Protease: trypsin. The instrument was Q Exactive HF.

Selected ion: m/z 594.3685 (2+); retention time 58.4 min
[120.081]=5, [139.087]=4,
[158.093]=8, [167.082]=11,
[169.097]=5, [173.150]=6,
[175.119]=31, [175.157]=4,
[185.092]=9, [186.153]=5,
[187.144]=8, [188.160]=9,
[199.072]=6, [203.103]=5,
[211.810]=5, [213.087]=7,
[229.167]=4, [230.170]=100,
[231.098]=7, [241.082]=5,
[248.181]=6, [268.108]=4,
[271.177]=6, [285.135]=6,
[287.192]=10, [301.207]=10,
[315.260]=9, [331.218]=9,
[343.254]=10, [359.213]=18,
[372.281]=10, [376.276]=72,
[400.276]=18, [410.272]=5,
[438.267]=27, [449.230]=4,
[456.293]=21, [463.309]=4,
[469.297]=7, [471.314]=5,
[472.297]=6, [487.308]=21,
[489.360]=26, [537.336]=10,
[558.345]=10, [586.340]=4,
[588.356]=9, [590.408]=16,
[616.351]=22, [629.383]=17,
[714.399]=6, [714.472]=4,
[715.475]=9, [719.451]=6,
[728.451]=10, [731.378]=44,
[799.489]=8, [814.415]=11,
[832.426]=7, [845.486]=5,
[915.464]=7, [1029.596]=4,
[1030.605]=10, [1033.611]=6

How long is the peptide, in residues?
A total of 9 residues.

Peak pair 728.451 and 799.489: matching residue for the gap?
The step is 71.038; alanine (A) has residue mass 71.037 and matches it.

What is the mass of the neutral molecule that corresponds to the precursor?
1186.722 Da. Working: subtract the proton mass 1.00728 from the m/z, then multiply by 2.

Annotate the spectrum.
158.093 is y1-NH3; 175.119 is y1; 230.170 is cleaved tag; 271.177 is y2-NH3; 315.260 is a1; 343.254 is b1; 359.213 is y7²⁺; 471.314 is b2; 558.345 is b3; 629.383 is b4; 728.451 is b5; 799.489 is b6; 845.486 is y8

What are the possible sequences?
[TMT6plex]-IQSAVATLR
Chance of being right: 0.99

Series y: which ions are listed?
y1, y7 and y8.

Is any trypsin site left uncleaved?
None present.